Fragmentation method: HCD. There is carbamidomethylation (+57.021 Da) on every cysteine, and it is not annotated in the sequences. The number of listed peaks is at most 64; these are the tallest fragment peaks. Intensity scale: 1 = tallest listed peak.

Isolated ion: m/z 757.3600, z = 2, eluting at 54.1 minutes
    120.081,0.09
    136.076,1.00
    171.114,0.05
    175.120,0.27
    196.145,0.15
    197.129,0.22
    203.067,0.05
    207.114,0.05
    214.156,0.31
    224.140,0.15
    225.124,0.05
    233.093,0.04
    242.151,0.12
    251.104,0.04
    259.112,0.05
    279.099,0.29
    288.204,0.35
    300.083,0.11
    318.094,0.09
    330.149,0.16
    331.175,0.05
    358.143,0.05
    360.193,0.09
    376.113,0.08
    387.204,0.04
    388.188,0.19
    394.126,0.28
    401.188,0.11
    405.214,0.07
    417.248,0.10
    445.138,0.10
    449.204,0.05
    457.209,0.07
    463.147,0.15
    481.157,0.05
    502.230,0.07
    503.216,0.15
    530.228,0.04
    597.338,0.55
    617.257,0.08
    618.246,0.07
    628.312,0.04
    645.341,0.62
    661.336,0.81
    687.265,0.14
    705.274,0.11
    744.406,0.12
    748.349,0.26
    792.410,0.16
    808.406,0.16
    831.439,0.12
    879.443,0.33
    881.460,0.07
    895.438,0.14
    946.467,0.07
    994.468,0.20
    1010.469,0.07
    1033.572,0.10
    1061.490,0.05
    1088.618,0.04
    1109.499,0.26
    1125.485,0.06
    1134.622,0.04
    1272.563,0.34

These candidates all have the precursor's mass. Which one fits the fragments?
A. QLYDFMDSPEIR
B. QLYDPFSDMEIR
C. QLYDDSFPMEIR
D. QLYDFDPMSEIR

Option C.

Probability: 99%
Annotation: 136.076 -> immonium Y, 645.341 -> y5, 288.204 -> y2, 1272.563 -> y10, 879.443 -> y7, 214.156 -> a2, 279.099 -> int(YD), 394.126 -> int(YDD), 175.120 -> y1, 748.349 -> precursor-H2O^2, 1109.499 -> y9, 994.468 -> y8, 388.188 -> b3-NH3, 792.410 -> y6, 503.216 -> b4-NH3, 224.140 -> b2-H2O, 242.151 -> b2, 300.083 -> int(DDS-H2O), 705.274 -> b6-NH3, 417.248 -> y3, 318.094 -> int(DDS), 120.081 -> immonium F, 617.257 -> b5-H2O, 618.246 -> b5-NH3, 405.214 -> b3, 502.230 -> b4-H2O, 225.124 -> b2-NH3, 358.143 -> int(PME), 481.157 -> int(YDDS), 203.067 -> int(DS), 387.204 -> b3-H2O, 251.104 -> int(YD-CO), 628.312 -> y5-NH3